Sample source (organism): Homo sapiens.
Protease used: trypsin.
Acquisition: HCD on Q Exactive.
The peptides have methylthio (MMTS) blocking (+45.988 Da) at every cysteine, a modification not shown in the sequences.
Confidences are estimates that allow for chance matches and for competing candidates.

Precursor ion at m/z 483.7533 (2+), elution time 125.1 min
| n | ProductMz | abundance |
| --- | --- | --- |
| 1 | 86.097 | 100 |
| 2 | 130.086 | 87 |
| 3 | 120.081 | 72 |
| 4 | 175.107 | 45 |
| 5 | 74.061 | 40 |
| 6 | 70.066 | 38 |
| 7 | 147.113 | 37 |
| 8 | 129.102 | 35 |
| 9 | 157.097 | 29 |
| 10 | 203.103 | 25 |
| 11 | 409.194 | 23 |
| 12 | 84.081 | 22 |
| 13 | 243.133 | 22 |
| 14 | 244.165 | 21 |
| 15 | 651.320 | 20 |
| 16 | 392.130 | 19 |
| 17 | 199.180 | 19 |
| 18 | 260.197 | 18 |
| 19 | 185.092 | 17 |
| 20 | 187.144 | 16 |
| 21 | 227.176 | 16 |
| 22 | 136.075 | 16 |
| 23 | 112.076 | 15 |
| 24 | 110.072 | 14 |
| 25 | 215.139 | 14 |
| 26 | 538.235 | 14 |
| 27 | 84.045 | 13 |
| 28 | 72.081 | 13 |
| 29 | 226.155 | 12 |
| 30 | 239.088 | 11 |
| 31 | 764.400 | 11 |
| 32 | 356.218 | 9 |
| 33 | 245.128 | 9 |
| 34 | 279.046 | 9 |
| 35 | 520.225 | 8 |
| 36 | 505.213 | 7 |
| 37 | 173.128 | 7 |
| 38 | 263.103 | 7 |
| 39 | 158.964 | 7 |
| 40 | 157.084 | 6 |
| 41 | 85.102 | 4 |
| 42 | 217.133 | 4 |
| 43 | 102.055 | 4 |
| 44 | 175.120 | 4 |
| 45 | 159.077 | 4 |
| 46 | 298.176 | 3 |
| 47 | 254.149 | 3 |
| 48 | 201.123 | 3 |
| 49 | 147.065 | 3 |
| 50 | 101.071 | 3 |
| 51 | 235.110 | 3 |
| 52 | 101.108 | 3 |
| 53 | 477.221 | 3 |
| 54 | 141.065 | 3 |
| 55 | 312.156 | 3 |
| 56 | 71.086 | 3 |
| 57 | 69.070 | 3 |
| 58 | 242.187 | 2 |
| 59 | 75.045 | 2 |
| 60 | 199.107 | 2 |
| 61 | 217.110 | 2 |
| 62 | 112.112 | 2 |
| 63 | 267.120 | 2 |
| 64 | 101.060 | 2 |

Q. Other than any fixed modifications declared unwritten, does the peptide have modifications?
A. No.

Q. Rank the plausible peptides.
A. TTIIECLK
Confidence: confident, 99%

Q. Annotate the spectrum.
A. 74.061: a1 | 84.045: imm. E-H2O | 84.081: imm. K-NH3 | 86.097: imm. L/I | 101.108: imm. K | 102.055: imm. E | 129.102: y1-H2O | 130.086: y1-NH3 | 147.113: y1 | 175.107: a2 | 185.092: b2-H2O | 187.144: internal TI-CO | 199.180: internal II-CO | 203.103: b2 | 215.139: internal TI | 227.176: internal II | 242.187: y2-H2O | 243.133: internal IE | 260.197: y2 | 279.046: internal EC | 298.176: b3-H2O | 356.218: internal IIE | 392.130: internal IEC | 409.194: y3 | 505.213: internal IIEC | 520.225: y4-H2O | 538.235: y4 | 651.320: y5 | 764.400: y6

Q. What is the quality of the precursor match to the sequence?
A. The m/z calculates to 483.7536, so the error is -0.5 ppm.

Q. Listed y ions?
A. y1, y2, y3, y4, y5 and y6.